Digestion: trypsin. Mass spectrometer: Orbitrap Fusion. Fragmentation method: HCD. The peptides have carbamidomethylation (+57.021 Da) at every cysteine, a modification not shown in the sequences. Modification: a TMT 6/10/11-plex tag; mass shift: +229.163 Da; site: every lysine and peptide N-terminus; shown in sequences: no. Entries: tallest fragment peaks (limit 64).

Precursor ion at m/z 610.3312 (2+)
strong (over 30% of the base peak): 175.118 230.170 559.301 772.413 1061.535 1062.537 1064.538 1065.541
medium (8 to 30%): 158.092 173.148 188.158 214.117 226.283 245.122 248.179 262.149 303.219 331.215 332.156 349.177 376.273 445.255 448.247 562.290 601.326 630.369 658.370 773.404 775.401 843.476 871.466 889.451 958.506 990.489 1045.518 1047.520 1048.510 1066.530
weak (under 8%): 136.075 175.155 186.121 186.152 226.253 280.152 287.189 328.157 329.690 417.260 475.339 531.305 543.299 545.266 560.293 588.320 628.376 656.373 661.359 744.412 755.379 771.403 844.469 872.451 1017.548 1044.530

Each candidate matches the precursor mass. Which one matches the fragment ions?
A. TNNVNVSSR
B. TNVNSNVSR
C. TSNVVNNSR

A, sequence TNNVNVSSR.

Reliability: 99%
What each peak is: 158.092 = y1-NH3, 175.118 = y1, 230.170 = tag ion, 245.122 = y2-NH3, 262.149 = y2, 303.219 = a1, 328.157 = internal NNV, 331.215 = b1, 332.156 = y3-NH3, 349.177 = y3, 417.260 = a2, 445.255 = b2, 448.247 = y4, 531.305 = a3, 545.266 = y5-NH3, 559.301 = b3, 562.290 = y5, 601.326 = precursor-H2O^2, 630.369 = a4, 658.370 = b4, 661.359 = y6, 744.412 = a5, 755.379 = b5-NH3, 772.413 = b5, 775.401 = y7, 871.466 = b6, 889.451 = y8, 958.506 = b7